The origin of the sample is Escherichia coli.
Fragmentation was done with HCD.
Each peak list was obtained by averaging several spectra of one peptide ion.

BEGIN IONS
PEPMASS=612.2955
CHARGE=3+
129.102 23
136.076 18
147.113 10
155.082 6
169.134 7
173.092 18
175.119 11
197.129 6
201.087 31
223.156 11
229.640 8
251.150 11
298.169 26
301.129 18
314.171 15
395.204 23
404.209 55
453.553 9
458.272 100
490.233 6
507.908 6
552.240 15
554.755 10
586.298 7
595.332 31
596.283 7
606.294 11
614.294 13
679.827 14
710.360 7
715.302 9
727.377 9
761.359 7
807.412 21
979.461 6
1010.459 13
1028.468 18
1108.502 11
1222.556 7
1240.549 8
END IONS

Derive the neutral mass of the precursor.
1833.865 Da, the result of (m/z minus 1.00728) times 3.

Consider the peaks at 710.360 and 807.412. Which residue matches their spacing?
The spacing of 97.052 matches proline (P), whose residue mass is 97.053.

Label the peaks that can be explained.
ion	m/z
y1 +R	175.119
y4 +PVS	458.272
y4^2	229.640
y5 +H	595.332
y5^2	298.169
y6 +D	710.360
y7 +P	807.412
y7^2	404.209
y9 +GD	979.461
y9^2	490.233
y10 +E	1108.502
y10^2	554.755
y12^2 +HI	679.827
y13^2 +Y	761.359
y13^3	507.908
b2 +EA	201.087
b3 +I	314.171
b5 +YH	614.294
b6 +I	727.377
b9 +EGD	1028.468
b11 +PD	1240.549
y7-H2O^2	395.204
b5-H2O	596.283
b9-H2O	1010.459
a2	173.092
a5	586.298
prec-H2O^3	606.294
int. PV-CO	169.134
int. PV	197.129
int. HI-CO	223.156
int. HI	251.150
int. YH	301.129
imm Y	136.076

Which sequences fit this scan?
EAIYHIEGDPDHPVSR
Probability: 99%